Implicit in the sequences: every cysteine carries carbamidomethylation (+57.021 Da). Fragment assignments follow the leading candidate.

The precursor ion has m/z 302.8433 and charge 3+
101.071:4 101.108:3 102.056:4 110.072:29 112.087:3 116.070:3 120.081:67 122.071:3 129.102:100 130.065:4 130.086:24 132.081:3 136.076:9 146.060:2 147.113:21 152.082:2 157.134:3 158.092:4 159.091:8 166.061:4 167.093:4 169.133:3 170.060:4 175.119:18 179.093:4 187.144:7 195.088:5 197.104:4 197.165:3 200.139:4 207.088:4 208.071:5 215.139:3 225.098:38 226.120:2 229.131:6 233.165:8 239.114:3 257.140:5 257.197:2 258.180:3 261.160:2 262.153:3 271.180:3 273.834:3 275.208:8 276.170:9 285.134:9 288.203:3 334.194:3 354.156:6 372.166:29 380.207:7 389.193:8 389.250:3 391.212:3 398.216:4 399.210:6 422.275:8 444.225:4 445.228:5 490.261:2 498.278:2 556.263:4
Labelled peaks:
101.11	immonium K
110.07	immonium H
120.08	immonium F
129.10	y1-H2O
130.09	y1-NH3
147.11	y1
197.10	a2
207.09	b2-H2O
225.10	b2
233.17	FI-CO internal
257.14	HF-CO internal
257.20	y2-H2O
258.18	y2-NH3
261.16	FI internal
273.83	y6 3+
275.21	y2
276.17	FK internal
285.13	HF internal
354.16	b3-H2O
372.17	b3
398.22	HFI internal
422.28	y3
Possible peptides:
- SHFIFKK (0.99)
Elemental formula: C45H67N11O9 | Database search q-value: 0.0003 | Protein match: Small ribosomal subunit protein uS10m (mrp-10, Q7RYL4) | Location: 160-166 | Protein's organism: Neurospora crassa

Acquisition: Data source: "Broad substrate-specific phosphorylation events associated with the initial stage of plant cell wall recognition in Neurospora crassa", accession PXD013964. Source organism: Neurospora crassa. Conditions of this sample: strain: FGSC 2489; genotype: wild type; medium: Vogel's salts, pre-grown on 2% sucrose; treatment: glucomannodextrins; dose: 2 mM; time: 2 minute. Cleaved with trypsin. The experiment used Q Exactive as its mass spectrometer.